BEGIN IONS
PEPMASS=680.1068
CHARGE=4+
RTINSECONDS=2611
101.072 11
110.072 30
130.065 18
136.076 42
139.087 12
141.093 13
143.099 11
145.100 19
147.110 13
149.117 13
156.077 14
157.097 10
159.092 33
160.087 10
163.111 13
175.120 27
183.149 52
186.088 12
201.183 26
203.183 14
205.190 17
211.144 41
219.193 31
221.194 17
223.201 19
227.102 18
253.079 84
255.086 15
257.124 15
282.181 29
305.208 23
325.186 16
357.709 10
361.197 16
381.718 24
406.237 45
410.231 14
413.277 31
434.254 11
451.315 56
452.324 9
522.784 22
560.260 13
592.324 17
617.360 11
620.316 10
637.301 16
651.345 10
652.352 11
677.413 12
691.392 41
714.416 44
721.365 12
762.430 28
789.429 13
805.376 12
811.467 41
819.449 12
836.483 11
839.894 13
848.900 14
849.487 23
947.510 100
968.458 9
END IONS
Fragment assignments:
406.237,y7++
714.416,y6
811.467,y7
159.092,imm(W)
110.072,imm(H)
175.120,y1
592.324,a3
848.900,b12++
839.894,b12-H2O++
721.365,b4
805.376,b11++
617.360,y5
434.254,b1
357.709,y6++
620.316,b3
Sequences that fit:
#1 (itraq8)-EGETWAELHHDSPLPPSLLER: 0.90
Chemical formula: C114[13C]7H185N32[15N]O38
Intensity explained: 23%
Protein match: Spermatogonial stem-cell renewal factor (C7M84_019389, A0A3R7P724)
Organism: Penaeus vannamei
Measured neutral mass: 2716.398 Da
Order taken from the database: G2-E3, W5-D11, P13-L14, S17-E20

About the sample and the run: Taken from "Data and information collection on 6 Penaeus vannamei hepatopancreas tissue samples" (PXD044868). Sample species: Penaeus vannamei. Sample details: material: hepatopancreas; treatment: white spot syndrome virus infection; time: 12 h post infection. Digestion enzyme: trypsin. Data acquired on Q Exactive HF.